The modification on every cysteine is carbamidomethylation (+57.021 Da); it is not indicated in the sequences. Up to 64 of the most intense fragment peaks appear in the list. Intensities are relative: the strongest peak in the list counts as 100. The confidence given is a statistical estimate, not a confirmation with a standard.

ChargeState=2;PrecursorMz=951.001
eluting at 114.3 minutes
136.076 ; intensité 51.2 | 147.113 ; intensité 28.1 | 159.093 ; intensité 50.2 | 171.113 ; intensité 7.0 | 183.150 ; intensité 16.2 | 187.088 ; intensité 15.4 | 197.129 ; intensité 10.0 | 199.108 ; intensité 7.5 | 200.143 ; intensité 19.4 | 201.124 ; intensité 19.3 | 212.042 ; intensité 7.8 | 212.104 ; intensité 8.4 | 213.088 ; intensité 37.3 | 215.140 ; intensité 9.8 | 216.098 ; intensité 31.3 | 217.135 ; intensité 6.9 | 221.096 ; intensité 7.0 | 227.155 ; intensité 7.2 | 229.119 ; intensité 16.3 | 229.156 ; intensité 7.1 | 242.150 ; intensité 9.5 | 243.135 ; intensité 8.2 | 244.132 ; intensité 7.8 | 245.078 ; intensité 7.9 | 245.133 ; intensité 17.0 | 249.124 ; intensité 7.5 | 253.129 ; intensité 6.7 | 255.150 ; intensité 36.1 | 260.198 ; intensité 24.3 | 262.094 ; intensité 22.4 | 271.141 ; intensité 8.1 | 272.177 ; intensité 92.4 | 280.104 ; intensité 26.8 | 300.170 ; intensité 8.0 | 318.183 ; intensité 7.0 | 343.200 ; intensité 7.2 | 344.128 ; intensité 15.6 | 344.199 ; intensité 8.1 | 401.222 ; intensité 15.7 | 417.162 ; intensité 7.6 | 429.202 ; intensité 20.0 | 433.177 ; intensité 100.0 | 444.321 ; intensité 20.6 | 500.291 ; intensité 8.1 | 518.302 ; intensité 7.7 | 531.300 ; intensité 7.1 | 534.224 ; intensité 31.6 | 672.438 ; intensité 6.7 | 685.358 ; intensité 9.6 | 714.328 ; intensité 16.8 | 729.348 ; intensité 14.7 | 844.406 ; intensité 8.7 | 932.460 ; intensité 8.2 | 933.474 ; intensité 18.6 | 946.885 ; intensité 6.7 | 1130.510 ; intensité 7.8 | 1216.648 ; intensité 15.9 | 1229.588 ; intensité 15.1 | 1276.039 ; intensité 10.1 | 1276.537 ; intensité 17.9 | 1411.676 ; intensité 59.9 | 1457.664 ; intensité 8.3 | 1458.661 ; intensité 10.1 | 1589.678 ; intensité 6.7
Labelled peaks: y1 at 147.113, y2 at 260.198, b3 at 343.200, y4 at 444.321, y6 at 672.438, b6 at 685.358, b13²⁺ at 729.348, b10 at 1130.510, y11 at 1216.648, b11 at 1229.588, b13 at 1457.664, b13 iso1 at 1458.661
Candidates:
* KVDLNDCGPMVLDALIK (85%)
* anything else (15%)
Formula: C82H141N21O26S2; Theoretical neutral mass: 1899.9798 Da; Precursor neutral mass: 1899.987 Da; Specificity: one end was not made by the enzyme

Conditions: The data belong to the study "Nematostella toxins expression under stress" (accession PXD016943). Organism of origin: Nematostella vectensis. Conditions of this sample: material: whole polyps (3 females pooled); strain: North Carolina population; treatment: control (20 °C, normal conditions). The sample was digested using trypsin. Which instrument and fragmentation? Q Exactive and HCD.